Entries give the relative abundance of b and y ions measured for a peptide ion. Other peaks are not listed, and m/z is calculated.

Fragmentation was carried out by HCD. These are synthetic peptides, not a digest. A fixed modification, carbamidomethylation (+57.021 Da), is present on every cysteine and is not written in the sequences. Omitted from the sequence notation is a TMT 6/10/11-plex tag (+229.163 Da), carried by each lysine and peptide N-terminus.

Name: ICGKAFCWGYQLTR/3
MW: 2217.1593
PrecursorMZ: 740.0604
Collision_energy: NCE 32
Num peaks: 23
175.12 77 y1
276.17 10 y2
343.25 56 b1
389.25 8 y3
459.29 24 b4++
494.80 25 b5++
503.28 13 b2
517.31 8 y4
568.34 38 b6++
648.35 62 b7++
737.39 29 y6
769.90 63 b9++
829.94 6 y11++
851.44 57 b10++
858.45 19 y12++
915.47 75 b11++
923.47 27 y7
938.46 100 y13++
972.01 36 b12++
1022.53 53 b13++
1083.50 29 y8
1230.57 17 y9
1301.61 13 y10

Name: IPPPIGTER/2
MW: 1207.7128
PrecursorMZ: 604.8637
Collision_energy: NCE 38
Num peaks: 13
175.12 15 y1
304.16 2 y2
336.69 6 y6++
343.25 79 b1
385.21 24 y7++
433.74 12 y8++
440.31 4 b2
462.23 2 y4
575.31 2 y5
672.37 13 y6
747.50 1 b5
769.42 12 y7
866.47 100 y8

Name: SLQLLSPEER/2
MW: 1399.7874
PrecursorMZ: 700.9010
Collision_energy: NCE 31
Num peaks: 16
175.12 53 y1
304.16 100 y2
317.20 27 b1
430.29 27 b2
530.26 18 y4
558.34 36 b3
617.29 24 y5
671.43 47 b4
730.37 24 y6
784.51 56 b5
843.46 22 y7
871.55 64 b6
971.52 27 y8
1084.60 22 y9
1097.64 51 b8
1226.68 24 b9

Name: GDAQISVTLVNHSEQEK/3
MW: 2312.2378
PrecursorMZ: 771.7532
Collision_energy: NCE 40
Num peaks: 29
287.19 3 b1
376.28 49 y1
402.22 30 b2
473.26 20 b3
493.76 18 y6++
505.32 28 y2
550.78 7 y7++
600.31 8 y8++
601.31 100 b4
633.38 34 y3
707.38 4 y10++
714.40 60 b5
732.90 5 b12++
762.42 36 y4
776.42 4 b13++
800.43 5 y12++
801.43 55 b6
840.94 4 b14++
849.45 82 y5
900.50 32 b7
969.49 4 b16++
986.51 17 y6
1001.55 37 b8
1100.55 24 y7
1114.63 17 b9
1199.62 7 y8
1213.70 12 b10
1312.71 4 y9
1327.74 12 b11

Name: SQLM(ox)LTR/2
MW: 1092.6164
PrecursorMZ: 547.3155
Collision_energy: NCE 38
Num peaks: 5
175.12 100 y1
317.20 17 b1
445.26 67 b2
558.34 67 b3
705.38 17 b4